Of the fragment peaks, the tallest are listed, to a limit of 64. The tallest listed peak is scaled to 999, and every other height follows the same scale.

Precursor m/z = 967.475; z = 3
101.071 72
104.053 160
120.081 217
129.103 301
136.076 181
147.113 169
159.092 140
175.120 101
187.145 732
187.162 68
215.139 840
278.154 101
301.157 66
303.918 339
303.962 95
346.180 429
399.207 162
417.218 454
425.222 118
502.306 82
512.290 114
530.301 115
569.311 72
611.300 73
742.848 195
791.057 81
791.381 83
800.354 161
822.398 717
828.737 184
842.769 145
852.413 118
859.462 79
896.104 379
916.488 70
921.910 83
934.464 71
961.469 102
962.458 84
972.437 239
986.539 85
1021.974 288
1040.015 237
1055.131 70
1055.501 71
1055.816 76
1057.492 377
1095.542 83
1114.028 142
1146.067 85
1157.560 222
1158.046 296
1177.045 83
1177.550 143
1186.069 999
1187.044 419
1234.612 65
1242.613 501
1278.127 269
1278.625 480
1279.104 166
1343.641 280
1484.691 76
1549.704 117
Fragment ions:
y1 147.113
y2 278.154
y3 425.222
y4 611.300
y6 822.398
y12 1484.691
y12(2+) 742.848
y13(2+) 800.354
y15(2+) 921.910
y16(2+) 972.437
y17(2+) 1021.974
y18(2+) 1057.492
y19(2+) 1114.028
y20(2+) 1157.560
y21(2+) 1186.069
y22(2+) 1242.613
y23(2+) 1278.127
y23(3+) 852.413
y24(2+) 1343.641
b2 215.139
b3 346.180
b4 417.218
b5 530.301
b20(2+) 1040.015
y1-18 129.103
y21-18(2+) 1177.045
y21-17(2+) 1177.550
b4-18 399.207
b5-18 512.290
b6-18 569.311
a2 187.145
a5 502.306
prec-18(3+) 961.469
imm M 104.053
imm F 120.081
imm Y 136.076
imm W 159.092
y23(2+) 13C 1278.625
Best hit: TLMALGSLAVTKN(deam)DGNYRGDPNWFMK
Assignment confidence: 98%
PTMs: deamidation on N13 | Elemental formula: C128H198N34O39S2 | Calculated monoisotopic mass: 2899.3997 Da | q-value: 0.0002 | Protein: Transgelin (Tagln, P37804) | Protein positions: 129-154 | Measured neutral mass: 2899.403 Da | Order not fixed by the main ion series: T1-L2, K12-N13, G15-D20, P21-N22

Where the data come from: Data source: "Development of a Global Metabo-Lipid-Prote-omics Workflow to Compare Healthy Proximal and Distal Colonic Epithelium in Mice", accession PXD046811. The sample comes from Mus musculus. Conditions of this sample: genotype: wild type; health: healthy. The proteins had been digested by trypsin. Recorded with HCD fragmentation (instrument: Q Exactive HF-X).